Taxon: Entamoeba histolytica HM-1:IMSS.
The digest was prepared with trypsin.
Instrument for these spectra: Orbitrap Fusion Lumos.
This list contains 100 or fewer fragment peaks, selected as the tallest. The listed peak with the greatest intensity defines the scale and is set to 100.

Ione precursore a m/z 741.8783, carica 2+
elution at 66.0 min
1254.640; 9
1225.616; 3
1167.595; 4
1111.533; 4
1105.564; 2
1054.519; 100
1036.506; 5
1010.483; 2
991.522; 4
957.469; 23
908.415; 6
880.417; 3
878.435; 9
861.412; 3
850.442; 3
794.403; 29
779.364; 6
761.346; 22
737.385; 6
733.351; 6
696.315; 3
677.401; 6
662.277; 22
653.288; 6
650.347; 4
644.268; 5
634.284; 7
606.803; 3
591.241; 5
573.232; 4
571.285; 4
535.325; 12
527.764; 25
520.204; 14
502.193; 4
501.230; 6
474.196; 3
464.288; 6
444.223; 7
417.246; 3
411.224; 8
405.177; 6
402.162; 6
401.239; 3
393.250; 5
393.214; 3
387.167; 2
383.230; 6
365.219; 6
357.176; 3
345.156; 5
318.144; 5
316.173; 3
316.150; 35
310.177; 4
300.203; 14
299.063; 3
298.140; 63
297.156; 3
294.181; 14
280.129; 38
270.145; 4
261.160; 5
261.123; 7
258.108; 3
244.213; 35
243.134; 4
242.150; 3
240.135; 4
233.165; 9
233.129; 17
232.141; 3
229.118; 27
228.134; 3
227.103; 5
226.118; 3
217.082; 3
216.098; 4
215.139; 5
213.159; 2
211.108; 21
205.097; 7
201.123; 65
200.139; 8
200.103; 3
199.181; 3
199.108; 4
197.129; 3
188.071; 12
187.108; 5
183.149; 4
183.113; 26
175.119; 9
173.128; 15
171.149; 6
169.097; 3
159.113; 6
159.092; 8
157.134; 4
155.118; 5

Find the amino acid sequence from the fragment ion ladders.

Given a precursor m/z of 741.8783 and a charge of 2+, the neutral mass equals 1481.742 Da.

Reading from the C-terminal end, the y series starts at water plus a proton (19.018):
y2 294.181: +275.163 = a mass that would fit F + K
y3 393.250: +99.069 = V
y4 464.288: +71.038 = A
y5 535.325: +71.037 = A
y6 650.347: +115.022 = D
y7 737.385: +87.038 = S
y8 794.403: +57.018 = G
y9 957.469: +163.066 = Y
y10 1054.519: +97.050 = P
y11 1167.595: +113.076 = L/I
y12 1254.640: +87.045 = S
Beyond the last y ion, up to the whole peptide (MH+): 228.11 = a mass that would fit D + L/I, or E + V, or M + P

The b ions, taken from the N-terminus, build up from a proton (1.007):
b2 229.118: +228.111 = a mass that would fit D + L/I, or E + V, or M + P
b3 316.150: +87.032 = S

So far the sequence reads [228.111 Da]SLPYGSDAAV[275.163 Da], with masses in place of the unread parts. Leu and Ile weigh the same, so both are written L.

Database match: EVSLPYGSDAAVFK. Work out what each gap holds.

228.111 = EV (calculated 228.111)
275.163 = FK (calculated 275.163)
Calculated mass 1481.740 Da; observed 1481.742 Da.

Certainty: almost certain
Interpreted peaks: 159.113: int(VS-CO), 169.097: int(VS-H2O), 187.108: int(VS), 201.123: a2, 211.108: b2-H2O, 229.118: b2, 233.129: int(PY-CO), 242.150: int(AAV), 258.108: int(DAA), 261.123: int(PY), 294.181: y2, 298.140: b3-H2O, 316.150: b3, 318.144: int(PYG), 357.176: int(DAAV), 393.250: y3, 405.177: int(PYGS), 411.224: b4-H2O, 464.288: y4, 520.204: int(PYGSD), 527.764: y10^2+, 535.325: y5, 591.241: int(PYGSDA), 650.347: y6, 737.385: y7, 794.403: y8, 957.469: y9, 1036.506: y10-H2O, 1054.519: y10, 1167.595: y11, 1254.640: y12